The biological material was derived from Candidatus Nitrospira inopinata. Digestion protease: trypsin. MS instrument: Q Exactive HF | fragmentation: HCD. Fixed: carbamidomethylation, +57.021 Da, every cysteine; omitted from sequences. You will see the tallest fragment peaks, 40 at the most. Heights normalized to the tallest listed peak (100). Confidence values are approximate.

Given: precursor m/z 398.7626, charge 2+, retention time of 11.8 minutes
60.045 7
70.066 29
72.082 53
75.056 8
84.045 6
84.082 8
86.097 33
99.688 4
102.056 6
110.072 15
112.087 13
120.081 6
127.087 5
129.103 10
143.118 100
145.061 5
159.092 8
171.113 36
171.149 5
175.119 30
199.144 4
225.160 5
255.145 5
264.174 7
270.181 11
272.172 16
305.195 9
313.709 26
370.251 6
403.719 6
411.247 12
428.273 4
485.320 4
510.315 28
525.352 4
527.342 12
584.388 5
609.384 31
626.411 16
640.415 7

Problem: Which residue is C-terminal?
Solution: Arginine, symbol R.

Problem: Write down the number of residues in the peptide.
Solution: 7 residues.

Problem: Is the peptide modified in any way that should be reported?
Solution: None to report.

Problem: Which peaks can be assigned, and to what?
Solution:
mz,ion
175.119,y1
272.172,y2
428.273,y3
527.342,y4
264.174,y4^2
626.411,y5
313.709,y5^2
370.251,y6^2
171.113,b2
270.181,b3
525.352,b5
255.145,y2-NH3
411.247,y3-NH3
510.315,y4-NH3
609.384,y5-NH3
305.195,y5-NH3^2
143.118,a2
171.149,int. VV-CO
199.144,int. VV
70.066,imm P
72.082,imm V
86.097,imm L/I
112.087,imm R-NH3

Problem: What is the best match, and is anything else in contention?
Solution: GIVVRPR (prob. 99%)

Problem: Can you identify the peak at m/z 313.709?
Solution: The identity of the m/z 313.709 peak is y5^2: the last 5 residues (VVRPR), charge 2+.

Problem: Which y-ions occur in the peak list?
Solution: y1, y2, y3, y4, y5 and y6.

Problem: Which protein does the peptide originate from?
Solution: Putative Universal stress protein (NITINOP_0541, A0A0S4KQ85), residues 79 to 85.